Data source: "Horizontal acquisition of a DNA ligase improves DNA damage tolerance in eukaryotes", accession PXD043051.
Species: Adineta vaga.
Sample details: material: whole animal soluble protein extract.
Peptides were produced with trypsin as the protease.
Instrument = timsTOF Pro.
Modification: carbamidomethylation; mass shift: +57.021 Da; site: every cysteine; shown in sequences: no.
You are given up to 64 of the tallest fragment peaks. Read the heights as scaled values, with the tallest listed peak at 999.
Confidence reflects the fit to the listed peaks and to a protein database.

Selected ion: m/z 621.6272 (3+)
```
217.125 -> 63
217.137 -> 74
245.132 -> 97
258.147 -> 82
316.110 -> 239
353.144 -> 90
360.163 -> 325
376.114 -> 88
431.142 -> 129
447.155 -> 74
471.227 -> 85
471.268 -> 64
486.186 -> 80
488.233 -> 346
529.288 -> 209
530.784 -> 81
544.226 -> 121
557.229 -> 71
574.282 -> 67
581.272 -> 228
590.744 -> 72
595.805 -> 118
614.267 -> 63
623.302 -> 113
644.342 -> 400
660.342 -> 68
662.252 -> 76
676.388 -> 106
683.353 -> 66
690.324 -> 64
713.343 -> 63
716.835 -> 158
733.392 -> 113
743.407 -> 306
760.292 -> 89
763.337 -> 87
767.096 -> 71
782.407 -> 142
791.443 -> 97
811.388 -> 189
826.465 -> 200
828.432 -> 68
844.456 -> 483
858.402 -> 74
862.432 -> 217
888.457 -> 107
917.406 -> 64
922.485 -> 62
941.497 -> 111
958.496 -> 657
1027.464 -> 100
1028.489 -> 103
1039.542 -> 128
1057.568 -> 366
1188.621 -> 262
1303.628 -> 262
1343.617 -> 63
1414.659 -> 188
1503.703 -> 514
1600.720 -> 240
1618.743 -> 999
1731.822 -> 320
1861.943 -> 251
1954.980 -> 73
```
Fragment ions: 217.14 -> a2, 245.13 -> b2, 258.15 -> y2-H2O, 360.16 -> b3, 431.14 -> int DAED, 447.16 -> int AEDM, 471.27 -> int NTVR, 488.23 -> y4, 529.29 -> y9²⁺, 644.34 -> y5, 716.84 -> y12²⁺, 743.41 -> y6, 844.46 -> y7, 958.50 -> y8, 1039.54 -> y9-H2O, 1057.57 -> y9, 1188.62 -> y10, 1303.63 -> y11, 1414.66 -> y12-H2O, 1503.70 -> y13, 1600.72 -> y14-H2O, 1618.74 -> y14, 1731.82 -> y15
Candidates, best first:
  MLDAEDMVNTVRPDEK 99%
Modifications: none
Monoisotopic mass: 1861.8550 Da
Mass error: +2.6 ppm
Explained intensity: 61%
Observed mass: 1861.860 Da